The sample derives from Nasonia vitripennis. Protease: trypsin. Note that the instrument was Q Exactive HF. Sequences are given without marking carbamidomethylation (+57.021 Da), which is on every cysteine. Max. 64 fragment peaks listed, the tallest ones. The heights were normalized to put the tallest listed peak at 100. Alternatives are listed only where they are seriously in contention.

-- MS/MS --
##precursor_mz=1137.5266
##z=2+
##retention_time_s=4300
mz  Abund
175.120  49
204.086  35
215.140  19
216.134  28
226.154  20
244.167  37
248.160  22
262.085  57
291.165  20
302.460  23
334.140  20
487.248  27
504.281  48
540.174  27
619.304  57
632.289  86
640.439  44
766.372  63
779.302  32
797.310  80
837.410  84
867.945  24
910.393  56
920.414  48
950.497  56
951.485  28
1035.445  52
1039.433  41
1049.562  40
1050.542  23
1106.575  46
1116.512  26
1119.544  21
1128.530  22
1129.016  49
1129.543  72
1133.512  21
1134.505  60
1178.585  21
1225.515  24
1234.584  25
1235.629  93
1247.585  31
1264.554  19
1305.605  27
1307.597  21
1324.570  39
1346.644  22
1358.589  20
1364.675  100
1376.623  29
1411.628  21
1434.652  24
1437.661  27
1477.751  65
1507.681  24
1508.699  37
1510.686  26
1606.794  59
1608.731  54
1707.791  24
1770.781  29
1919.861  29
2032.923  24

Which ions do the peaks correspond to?
- 248.16: y_2
- 504.28: y_4
- 619.30: y_5
- 766.37: y_6
- 837.41: y_7
- 950.50: y_8
- 1049.56: y_9
- 1178.59: y_10
- 1235.63: y_11
- 1364.68: y_12
- 1477.75: y_13
- 1606.79: y_14
- 867.95: y_15^2+
- 262.09: b_2
- 540.17: b_4
- 797.31: b_6
- 910.39: b_7
- 1039.43: b_8
- 1225.52: b_10
- 1324.57: b_11
- 1437.66: b_12
- 1508.70: b_13
- 1770.78: b_15
- 487.25: y_4-NH3
- 1346.64: y_12-H2O
- 779.30: b_6-H2O
- 1128.53: precursor-H2O^2+
- 1129.02: precursor-NH3^2+
- 334.14: int AFD

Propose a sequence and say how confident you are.
TCYDKEIEGEVLAFDQQTK (0.90)